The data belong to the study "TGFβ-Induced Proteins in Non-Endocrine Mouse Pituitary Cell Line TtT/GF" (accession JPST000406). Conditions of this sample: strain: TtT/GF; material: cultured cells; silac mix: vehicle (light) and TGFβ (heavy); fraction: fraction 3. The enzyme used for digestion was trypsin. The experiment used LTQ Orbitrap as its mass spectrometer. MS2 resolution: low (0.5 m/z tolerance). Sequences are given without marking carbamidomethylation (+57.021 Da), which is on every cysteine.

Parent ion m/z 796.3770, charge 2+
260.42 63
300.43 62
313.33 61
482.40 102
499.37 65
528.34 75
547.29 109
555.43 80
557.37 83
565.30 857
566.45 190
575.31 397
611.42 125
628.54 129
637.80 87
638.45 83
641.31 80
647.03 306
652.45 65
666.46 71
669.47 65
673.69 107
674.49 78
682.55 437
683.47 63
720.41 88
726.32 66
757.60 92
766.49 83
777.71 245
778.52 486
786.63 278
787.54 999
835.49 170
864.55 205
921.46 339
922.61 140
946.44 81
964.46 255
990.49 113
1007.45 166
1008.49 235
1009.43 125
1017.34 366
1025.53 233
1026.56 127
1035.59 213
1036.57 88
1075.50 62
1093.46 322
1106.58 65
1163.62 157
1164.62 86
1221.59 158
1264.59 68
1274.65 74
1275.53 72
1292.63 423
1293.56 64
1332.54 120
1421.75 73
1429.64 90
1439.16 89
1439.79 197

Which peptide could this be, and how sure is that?
R[Label:13C(6)]PAEDMEEEQAFK[Label:13C(6)]
Reliability: 99%

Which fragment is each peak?
300.43 → y2
499.37 → y4
628.54 → y5
757.60 → y6
1017.34 → y8
1332.54 → y11
1429.64 → y12
260.42 → b2
575.31 → b5
835.49 → b7
964.46 → b8
1093.46 → b9
1221.59 → b10
1292.63 → b11
647.03 → b11²⁺
1439.79 → b12
720.41 → b12²⁺
482.40 → y4-NH3
313.33 → b3-H2O
557.37 → b5-H2O
946.44 → b8-H2O
1075.50 → b9-H2O
1274.65 → b11-H2O
1421.75 → b12-H2O
1264.59 → a11
547.29 → a5 or b9²⁺
611.42 → y5-NH3 or b10²⁺
787.54 → precursor-H2O²⁺
1293.56 → b11 iso1